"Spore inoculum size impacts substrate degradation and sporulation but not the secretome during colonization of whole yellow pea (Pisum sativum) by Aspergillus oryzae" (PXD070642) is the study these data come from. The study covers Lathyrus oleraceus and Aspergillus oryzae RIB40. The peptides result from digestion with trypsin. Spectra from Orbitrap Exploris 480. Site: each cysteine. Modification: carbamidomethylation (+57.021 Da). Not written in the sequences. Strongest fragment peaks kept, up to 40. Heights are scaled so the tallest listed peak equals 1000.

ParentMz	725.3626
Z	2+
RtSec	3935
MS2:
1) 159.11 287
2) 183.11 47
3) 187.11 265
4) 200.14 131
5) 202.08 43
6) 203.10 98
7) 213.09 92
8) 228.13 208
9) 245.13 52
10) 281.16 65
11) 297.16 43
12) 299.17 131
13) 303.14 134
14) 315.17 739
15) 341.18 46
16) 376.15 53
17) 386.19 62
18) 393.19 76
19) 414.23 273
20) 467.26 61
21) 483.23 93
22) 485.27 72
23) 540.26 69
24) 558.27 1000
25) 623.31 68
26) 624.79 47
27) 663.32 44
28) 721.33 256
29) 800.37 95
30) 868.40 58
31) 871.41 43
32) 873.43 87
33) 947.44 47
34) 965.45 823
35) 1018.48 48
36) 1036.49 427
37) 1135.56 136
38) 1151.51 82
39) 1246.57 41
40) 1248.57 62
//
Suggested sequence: SVQVAPFYPGTHF
How sure: 0.99
Also possible: none in contention
Monoisotopic mass: 1448.7089 Da; Cleavages seen: 8 of 12; Organism: Aspergillus oryzae; Precursor neutral mass: 1448.711 Da; Peptide ends: one end was not made by the enzyme
Assigned peaks: 558.27 y5 | 965.45 y8 | 315.17 b3 | 1036.49 y9 | 159.11 a2 | 414.23 b4 | 187.11 b2 | 721.33 y6 | 228.13 internal-VQ | 1135.56 y10 | 303.14 y2 | 299.17 internal-QVA | 200.14 internal-VQ-CO | 483.23 y8²⁺ | 393.19 internal-PGTH | 485.27 b5 | 540.26 y5-H2O | 623.31 y11-H2O²⁺ | 467.26 b5-H2O | 868.40 y7 | 245.13 internal-PF | 1018.48 y9-H2O | 947.44 y8-H2O | 663.32 internal-PFYPGT | 297.16 b3-H2O